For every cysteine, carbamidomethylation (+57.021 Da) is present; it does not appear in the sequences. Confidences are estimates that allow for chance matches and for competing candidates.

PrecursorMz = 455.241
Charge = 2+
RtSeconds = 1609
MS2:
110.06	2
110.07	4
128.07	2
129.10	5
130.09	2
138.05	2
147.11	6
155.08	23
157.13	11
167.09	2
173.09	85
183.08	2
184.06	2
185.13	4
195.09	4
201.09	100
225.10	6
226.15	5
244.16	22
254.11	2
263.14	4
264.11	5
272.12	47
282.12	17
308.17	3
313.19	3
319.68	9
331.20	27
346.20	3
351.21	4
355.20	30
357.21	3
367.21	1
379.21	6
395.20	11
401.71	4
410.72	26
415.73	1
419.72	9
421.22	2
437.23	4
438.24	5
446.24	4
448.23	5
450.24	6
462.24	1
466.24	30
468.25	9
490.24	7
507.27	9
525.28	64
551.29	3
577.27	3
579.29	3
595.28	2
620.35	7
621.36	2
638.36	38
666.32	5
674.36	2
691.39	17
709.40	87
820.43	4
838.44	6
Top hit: AEALGHSPK (secure, 99%)
Mods: none; Molecular formula: C39H64N12O13; Intensity explained: 87%; Bond coverage: 8 of 8; Protein match: Interferon regulatory factor 2-binding protein 1 (IRF2BP1, Q8IU81); Protein's organism: Homo sapiens; Stretches of unproven order: none
Fragment matches: {"110.07": "imm H", "129.10": "y1-H2O+", "130.09": "y1-NH3+", "147.11": "y1+", "157.13": "internal-AL-CO", "167.09": "internal-GH-CO", "173.09": "a2+", "183.08": "b2-H2O+", "185.13": "internal-AL", "195.09": "internal-GH", "201.09": "b2+", "225.10": "internal-HS", "226.15": "y2-H2O+", "244.16": "y2+", "254.11": "b3-H2O+", "263.14": "y5++", "264.11": "internal-GHS-H2O", "272.12": "b3+", "282.12": "internal-GHS", "308.17": "internal-LGH", "313.19": "y3-H2O+", "319.68": "y6++", "331.20": "y3+", "346.20": "y7-H2O++", "355.20": "y7++", "379.21": "internal-ALGH", "395.20": "internal-LGHS", "410.72": "y8-H2O++", "419.72": "y8++", "446.24": "prec-H2O++", "450.24": "y4-H2O+", "468.25": "y4+", "507.27": "y5-H2O+", "525.28": "y5+", "551.29": "a6+", "579.29": "b6+", "620.35": "y6-H2O+", "638.36": "y6+", "666.32": "b7+", "691.39": "y7-H2O+", "709.40": "y7+", "820.43": "y8-H2O+", "838.44": "y8+"}

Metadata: Derived from Homo sapiens. Fragmentation type: HCD.